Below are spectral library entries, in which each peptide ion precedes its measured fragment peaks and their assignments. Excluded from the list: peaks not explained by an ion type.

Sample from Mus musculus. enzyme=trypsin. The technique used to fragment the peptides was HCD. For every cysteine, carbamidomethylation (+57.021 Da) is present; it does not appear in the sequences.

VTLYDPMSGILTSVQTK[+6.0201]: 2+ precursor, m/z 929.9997
101.071/14 immonium Q
104.053/11 immonium M
135.122/27 y1-H2O
136.076/64 immonium Y
143.118/12 int GI-CO
153.133/10 y1
171.113/9 int GI
173.128/25 a2
183.113/45 b2-H2O
185.092/10 int DP-CO
187.144/26 int TL-CO
197.128/12 int TL-H2O
201.106/11 int PM-CO
201.123/47 b2
213.087/11 int DP
215.139/29 int TL
228.134/15 int VQ
229.100/14 int PM
249.159/22 int LY-CO
254.180/12 y2
277.154/12 int LY
279.098/10 int YD
296.196/100 b3-H2O
314.206/13 b3
364.227/9 y3-H2O
365.211/13 y3-NH3
382.238/14 y3
392.181/39 int LYD
481.308/12 y4
486.237/17 int PMSGI
493.228/15 int TLYD
568.339/22 y5
634.354/21 y12²⁺
669.386/27 y6
782.471/32 y7
952.575/22 y9
1039.609/35 y10
1170.647/10 y11
1267.701/92 y12
1382.729/21 y13
1545.789/10 y14
How sure: confident

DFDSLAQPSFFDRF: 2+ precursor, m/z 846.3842
101.071/8 immonium Q
120.081/20 immonium F
166.086/3 y1
173.128/8 int SL-CO
201.123/10 int SL
203.066/9 int DS
235.107/41 a2
263.102/26 b2
298.140/7 int DSL-H2O
316.150/4 int DSL
322.187/19 y2
378.129/14 b3
387.187/3 int DSLA
447.149/18 b4-H2O
465.161/14 b4
550.250/3 a5
560.233/11 b5-H2O
578.243/5 b5
584.281/8 y4
649.283/6 b6
818.383/3 y6
898.408/4 y7-NH3
915.434/100 y7
1026.465/11 y8-NH3
1043.492/19 y8
1114.530/43 y9
1227.619/3 y10
1314.644/4 y11
How sure: fairly confident

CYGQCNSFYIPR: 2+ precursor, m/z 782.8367
101.071/5 immonium Q
120.081/4 immonium F
133.043/16 a1
136.076/12 immonium Y
175.119/19 y1
186.087/7 int GQ
254.162/3 y2-H2O
255.145/10 y2-NH3
272.172/87 y2
275.081/3 int CN
296.106/100 a2
324.101/21 b2
349.150/4 int YGQ
381.123/21 b3
385.256/21 y3
491.171/3 b4-H2O
492.154/3 b4-NH3
509.182/7 b4
548.320/15 y4
583.774/3 y9-H2O²⁺
695.388/11 y5
773.829/2 p-H2O²⁺
896.463/16 y7
1039.473/3 y8-NH3
1056.493/28 y8
1167.524/3 y9-NH3
1184.553/5 y9
1224.550/7 y10-NH3
1241.574/35 y10
How sure: confident

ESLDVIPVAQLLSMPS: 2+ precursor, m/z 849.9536
104.053/5 immonium M
169.133/4 int PV-CO
187.107/3 int DV-CO
197.128/4 int PV
199.072/2 b2-H2O
200.103/3 int AQ
201.123/2 int SL
203.102/100 y2
215.103/3 int DV
217.082/2 b2
229.118/4 int LD
242.150/2 int QL
268.165/5 int PVA
312.155/6 b3-H2O
313.187/4 int AQL
316.150/7 int SLD
328.186/4 int LDV
330.165/2 b3
334.143/5 y3
355.234/2 int QLL
396.224/16 int PVAQ
415.219/5 int SLDV
426.271/3 int AQLL
427.182/12 b4-H2O
445.192/9 b4
509.308/17 int PVAQL
516.266/5 a5
526.250/13 b5-H2O
544.261/13 b5
622.392/11 int PVAQLL
629.348/2 a6
639.334/5 b6-H2O
657.345/5 b6
1052.563/3 b10
How sure: confident

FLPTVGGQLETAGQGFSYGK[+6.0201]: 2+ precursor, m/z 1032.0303
120.081/54 immonium F
135.122/17 y1-H2O
136.076/18 immonium Y
136.106/9 y1-NH3
153.133/13 y1
171.113/31 int PT-CO
181.097/100 int PT-H2O
192.143/11 y2-H2O
199.107/62 int PT
210.154/54 y2
233.164/68 a2
243.108/15 int GGQ
261.159/32 b2
280.165/73 int PTV-H2O
298.176/23 int PTV
342.177/12 int VGGQ
355.197/16 int PTVG
373.217/37 y3
441.248/21 b4-H2O
459.259/8 b4
460.249/59 y4
540.277/22 int PTVGGQ
540.318/14 b5-H2O
607.318/15 y5
664.339/58 y6
792.396/9 y7
849.418/71 y8
892.944/10 y18-H2O²⁺
893.446/25 y18-NH3²⁺
901.953/59 y18²⁺
902.454/79 y18²⁺ M+1
920.456/38 y9
1021.502/56 y10
1133.529/9 y11-NH3
1150.545/48 y11
1263.629/34 y12
1448.705/19 y14
1488.717/7 y15-NH3
1505.732/53 y15
1604.802/8 y16
1605.806/12 y16 M+1
How sure: confident

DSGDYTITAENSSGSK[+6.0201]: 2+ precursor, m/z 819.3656
135.122/10 y1-H2O
136.076/31 immonium Y
153.133/6 y1
175.071/17 a2
185.056/10 b2-H2O
187.144/6 int TI-CO
197.129/4 int TI-H2O
203.066/25 b2
215.139/5 int TI
240.166/4 y2
242.077/19 b3-H2O
247.108/6 int YT-H2O
251.102/5 int DY-CO
260.087/23 b3
265.118/7 int YT
279.097/6 int DY
297.186/12 y3
336.119/4 int GDY
357.104/13 b4-H2O
375.114/45 b4
384.218/19 y4
471.250/16 y5
510.183/9 a5
520.168/4 b5-H2O
538.179/9 b5
585.293/24 y6
621.214/19 b6-H2O
639.226/9 b6
696.324/6 y7-H2O
714.335/23 y7
734.296/6 b7-H2O
785.372/39 y8
868.406/5 y9-H2O
869.396/6 y9-NH3
886.420/100 y9
981.500/5 y10-H2O
999.504/45 y10
1082.543/5 y11-H2O
1100.553/44 y11
1263.614/9 y12
How sure: confident